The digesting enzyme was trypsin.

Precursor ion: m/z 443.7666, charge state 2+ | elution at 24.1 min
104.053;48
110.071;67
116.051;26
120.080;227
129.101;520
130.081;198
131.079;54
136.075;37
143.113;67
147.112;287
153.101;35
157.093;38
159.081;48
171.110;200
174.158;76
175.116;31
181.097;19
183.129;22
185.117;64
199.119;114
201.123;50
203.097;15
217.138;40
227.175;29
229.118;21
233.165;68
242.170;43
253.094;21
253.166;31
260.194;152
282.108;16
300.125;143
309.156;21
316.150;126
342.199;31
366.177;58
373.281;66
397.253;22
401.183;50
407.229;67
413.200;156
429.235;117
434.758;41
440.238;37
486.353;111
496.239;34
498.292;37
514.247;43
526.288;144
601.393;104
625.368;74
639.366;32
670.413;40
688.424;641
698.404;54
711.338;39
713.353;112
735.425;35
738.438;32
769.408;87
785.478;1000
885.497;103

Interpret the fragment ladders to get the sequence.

The precursor has m/z 443.7666 and charge 2+, which gives a neutral mass of 885.519 Da.

y ions, from the C-terminus, starting at water plus a proton (19.018):
y1 147.112: +128.094 = K
y2 260.194: +113.082 = L/I
y3 373.281: +113.087 = L/I
y5 601.393: +228.112 = a gap consistent with D + L/I, or E + V, or M + P
y6 688.424: +87.031 = S
y7 785.478: +97.054 = P
From the last y ion to the whole peptide (MH+): 101.05 = T

These singly charged ions give only part of the sequence: TPS[228.112 Da]LLK. L = Leu or Ile.

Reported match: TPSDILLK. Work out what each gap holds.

The gap of 228.112 is DI, calculated 228.111.
Calculated mass 885.517 Da; observed 885.519 Da.

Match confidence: very high, 99%
Annotation:
| m/z | ion |
|---|---|
| 147.112 | y(1) |
| 260.194 | y(2) |
| 373.281 | y(3) |
| 601.393 | y(5) |
| 688.424 | y(6) |
| 785.478 | y(7) |
| 514.247 | b(5) |
| 129.101 | y(1)-H2O |
| 670.413 | y(6)-H2O |
| 181.097 | b(2)-H2O |
| 496.239 | b(5)-H2O |
| 171.110 | a(2) |
| 434.758 | precursor-H2O++ |
| 201.123 | internal DI-CO |
| 227.175 | internal IL |
| 229.118 | internal DI |
| 316.150 | internal SDI |
| 342.199 | internal DIL |
| 413.200 | internal PSDI |
| 429.235 | internal SDIL |
| 526.288 | internal PSDIL |